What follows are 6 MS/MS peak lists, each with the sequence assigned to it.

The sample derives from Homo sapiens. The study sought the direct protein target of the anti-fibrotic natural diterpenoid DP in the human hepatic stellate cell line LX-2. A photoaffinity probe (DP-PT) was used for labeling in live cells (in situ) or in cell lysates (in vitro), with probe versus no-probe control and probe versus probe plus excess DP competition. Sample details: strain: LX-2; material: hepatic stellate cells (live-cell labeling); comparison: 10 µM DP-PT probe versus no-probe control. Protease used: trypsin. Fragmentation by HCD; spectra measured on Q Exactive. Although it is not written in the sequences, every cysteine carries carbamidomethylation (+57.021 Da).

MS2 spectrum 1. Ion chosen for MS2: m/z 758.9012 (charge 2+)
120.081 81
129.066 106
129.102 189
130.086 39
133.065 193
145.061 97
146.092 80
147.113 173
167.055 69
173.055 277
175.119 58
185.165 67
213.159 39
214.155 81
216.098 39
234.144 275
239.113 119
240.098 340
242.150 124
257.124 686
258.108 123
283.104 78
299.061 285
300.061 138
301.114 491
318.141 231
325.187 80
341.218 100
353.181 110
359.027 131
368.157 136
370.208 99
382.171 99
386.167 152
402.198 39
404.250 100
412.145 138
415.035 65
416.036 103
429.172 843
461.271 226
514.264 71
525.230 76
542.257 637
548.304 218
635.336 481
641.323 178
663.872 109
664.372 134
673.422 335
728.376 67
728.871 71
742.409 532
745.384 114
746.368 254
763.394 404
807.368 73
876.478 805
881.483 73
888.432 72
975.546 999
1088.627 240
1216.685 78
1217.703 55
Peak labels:
  129.10 y1-18
  130.09 y1-17
  145.06 a1
  147.11 y1
  173.06 b1
  185.17 int. IV-28
  213.16 int. IV
  214.16 int. QI-28
  216.10 int. QS
  234.14 y2
  242.15 int. QI
  257.12 int. QQ
  283.10 b2-18
  301.11 b2
  341.22 int. QIV
  370.21 int. QQI
  404.25 y4
  412.15 b3-17
  429.17 b3
  461.27 y5
  514.26 a4
  525.23 b4-17
  542.26 b4
  548.30 y6
  635.34 y7
  641.32 b5
  663.87 y13-18(2+)
  664.37 y13-18(2+) iso1
  745.38 y8-18
  746.37 y8-17
  763.39 y8
  876.48 y9
  975.55 y10
  1088.63 y11
  1216.69 y12
ID: [Carbamyl]-EQQIVIQSSGGLSK
Match probability: 90%
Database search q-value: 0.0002
Residues the ladder does not order: G11-L12

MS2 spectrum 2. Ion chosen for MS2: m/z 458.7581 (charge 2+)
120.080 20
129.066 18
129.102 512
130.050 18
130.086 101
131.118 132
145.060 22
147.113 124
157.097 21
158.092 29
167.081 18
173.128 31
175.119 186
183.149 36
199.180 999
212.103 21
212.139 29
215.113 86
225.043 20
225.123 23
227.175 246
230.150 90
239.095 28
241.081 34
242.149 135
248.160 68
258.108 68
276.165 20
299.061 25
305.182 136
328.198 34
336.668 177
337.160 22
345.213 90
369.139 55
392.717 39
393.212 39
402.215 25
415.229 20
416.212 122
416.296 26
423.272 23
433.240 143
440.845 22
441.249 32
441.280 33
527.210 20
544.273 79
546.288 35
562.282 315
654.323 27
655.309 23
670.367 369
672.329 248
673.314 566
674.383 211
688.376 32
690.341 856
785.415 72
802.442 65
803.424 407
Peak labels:
  129.10 y1-18
  130.09 y1-17
  147.11 y1
  199.18 a2
  227.18 b2
  230.15 y2-18
  242.15 int. LQ
  248.16 y2
  258.11 int. QE
  305.18 y3
  336.67 y6-18(2+)
  337.16 y6-17(2+)
  393.21 y7-18(2+)
  402.22 y7(2+)
  415.23 y4-18
  416.21 y4-17
  433.24 y4
  544.27 y5-18
  562.28 y5
  672.33 y6-18
  673.31 y6-17
  690.34 y6
  785.42 y7-18
  803.42 y7
ID: LLQEQGTK
Match probability: 99%
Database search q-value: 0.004
Residues the ladder does not order: none

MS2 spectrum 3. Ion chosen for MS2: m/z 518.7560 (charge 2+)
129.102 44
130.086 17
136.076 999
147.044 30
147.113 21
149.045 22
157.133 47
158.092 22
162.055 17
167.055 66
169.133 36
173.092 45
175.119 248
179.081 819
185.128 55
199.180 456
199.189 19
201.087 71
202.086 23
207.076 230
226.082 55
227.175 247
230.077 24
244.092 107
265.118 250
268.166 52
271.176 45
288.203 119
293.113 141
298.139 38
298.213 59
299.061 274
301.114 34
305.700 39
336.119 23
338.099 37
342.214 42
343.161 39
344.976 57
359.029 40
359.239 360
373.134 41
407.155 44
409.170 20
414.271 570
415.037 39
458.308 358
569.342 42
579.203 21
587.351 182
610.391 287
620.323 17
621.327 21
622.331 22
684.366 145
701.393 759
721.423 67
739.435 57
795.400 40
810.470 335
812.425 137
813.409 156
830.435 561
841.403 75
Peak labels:
  136.08 immonium Y
  157.13 int. AL-28
  158.09 y1-17
  175.12 y1
  179.08 a1
  185.13 int. AL
  207.08 b1
  226.08 int. EN-18
  244.09 int. EN
  271.18 y2-17
  288.20 y2
  336.12 b2
  342.21 y3-17
  343.16 int. NEV
  359.24 y3
  373.13 int. ENE
  458.31 y4
  569.34 y5-18
  579.20 b4
  587.35 y5
  684.37 y6-17
  701.39 y6
  812.43 y7-18
  813.41 y7-17
  830.44 y7
ID: [Carbamyl]-YENEVALR
Match probability: 90%
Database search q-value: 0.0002
Residues the ladder does not order: none

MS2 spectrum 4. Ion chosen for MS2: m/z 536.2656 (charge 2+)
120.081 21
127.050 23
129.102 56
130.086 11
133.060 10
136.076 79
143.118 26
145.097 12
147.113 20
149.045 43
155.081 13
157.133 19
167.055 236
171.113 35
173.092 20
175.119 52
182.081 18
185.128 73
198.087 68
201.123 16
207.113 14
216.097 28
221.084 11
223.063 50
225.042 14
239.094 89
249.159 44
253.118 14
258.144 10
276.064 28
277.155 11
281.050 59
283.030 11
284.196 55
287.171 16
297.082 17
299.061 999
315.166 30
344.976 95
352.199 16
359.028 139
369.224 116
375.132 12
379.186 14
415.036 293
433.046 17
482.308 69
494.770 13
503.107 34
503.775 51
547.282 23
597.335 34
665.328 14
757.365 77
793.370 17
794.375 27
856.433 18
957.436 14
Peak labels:
  175.12 y1
  198.09 b2-18
  216.10 b2
  287.17 a3
  315.17 b3
  352.20 y3-17
  369.22 y3
  379.19 y6(2+)
  482.31 y4
  597.34 y5
  757.37 y6
  856.43 y7
ID: [Carbamyl]-TAVCDIPPR
Match probability: 90%
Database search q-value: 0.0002
Residues the ladder does not order: T1-A2

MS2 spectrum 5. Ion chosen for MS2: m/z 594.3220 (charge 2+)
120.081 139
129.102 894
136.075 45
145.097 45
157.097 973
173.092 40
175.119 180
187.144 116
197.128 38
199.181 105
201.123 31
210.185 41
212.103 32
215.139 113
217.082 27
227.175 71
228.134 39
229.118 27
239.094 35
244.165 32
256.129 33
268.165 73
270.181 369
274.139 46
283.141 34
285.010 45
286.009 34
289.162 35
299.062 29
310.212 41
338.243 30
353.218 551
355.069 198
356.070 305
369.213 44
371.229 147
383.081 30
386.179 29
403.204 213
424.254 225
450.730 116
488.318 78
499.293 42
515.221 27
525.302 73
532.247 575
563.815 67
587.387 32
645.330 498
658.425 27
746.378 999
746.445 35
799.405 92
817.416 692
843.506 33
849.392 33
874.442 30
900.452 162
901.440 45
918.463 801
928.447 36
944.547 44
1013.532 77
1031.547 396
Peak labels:
  129.10 a1
  145.10 int. TA-28
  157.10 b1
  173.09 int. TA
  175.12 y1
  187.14 int. LT-28
  197.13 int. LT-18
  215.14 int. LT
  256.13 int. TAT-18
  270.18 b2
  274.14 int. TAT
  289.16 y2
  353.22 b3-18
  371.23 b3
  386.18 y3-17
  403.20 y3
  424.25 b4-18
  450.73 y8-18(2+)
  515.22 y4-17
  525.30 b5-18
  532.25 y4
  645.33 y5
  746.38 y6
  799.41 y7-18
  817.42 y7
  900.45 y8-18
  901.44 y8-17
  918.46 y8
  1013.53 b9
  1031.55 y9
ID: [Carbamyl]-ILTATIENNR
Match probability: 85%
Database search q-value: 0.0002
Residues the ladder does not order: none

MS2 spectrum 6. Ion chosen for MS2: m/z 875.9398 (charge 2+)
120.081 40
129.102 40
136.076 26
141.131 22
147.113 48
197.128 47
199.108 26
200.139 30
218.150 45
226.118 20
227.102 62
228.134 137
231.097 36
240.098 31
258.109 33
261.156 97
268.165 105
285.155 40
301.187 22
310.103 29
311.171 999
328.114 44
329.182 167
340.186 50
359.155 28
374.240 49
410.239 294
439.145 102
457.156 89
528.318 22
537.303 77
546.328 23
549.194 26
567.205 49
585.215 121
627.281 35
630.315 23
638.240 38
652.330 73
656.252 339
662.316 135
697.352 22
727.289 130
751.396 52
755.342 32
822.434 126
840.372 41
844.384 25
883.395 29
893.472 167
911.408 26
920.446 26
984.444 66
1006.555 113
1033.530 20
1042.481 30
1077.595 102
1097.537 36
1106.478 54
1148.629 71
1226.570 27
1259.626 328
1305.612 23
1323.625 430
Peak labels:
  120.08 immonium F
  129.10 y1-18
  147.11 y1
  197.13 int. VP
  199.11 int. PE-28
  200.14 a2
  218.15 y2
  227.10 int. PE
  228.13 b2
  301.19 a3
  311.17 b3-18
  329.18 b3
  340.19 int. PEL
  410.24 b4-18
  627.28 y5
  630.32 y11-64(2+)
  662.32 y11(2+)
  697.35 int. PELTQQ
  755.34 y6
  883.40 y7
  920.45 y8-64
  984.44 y8
  1033.53 y9-64
  1097.54 y9
  1226.57 y10
  1259.63 y11-64
  1305.61 y11-18
  1323.63 y11
ID: [Carbamyl]-ALTVPELTQQM[Oxidation]FDAK
Match probability: 85%
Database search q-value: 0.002
Residues the ladder does not order: A1-L2, M11-D13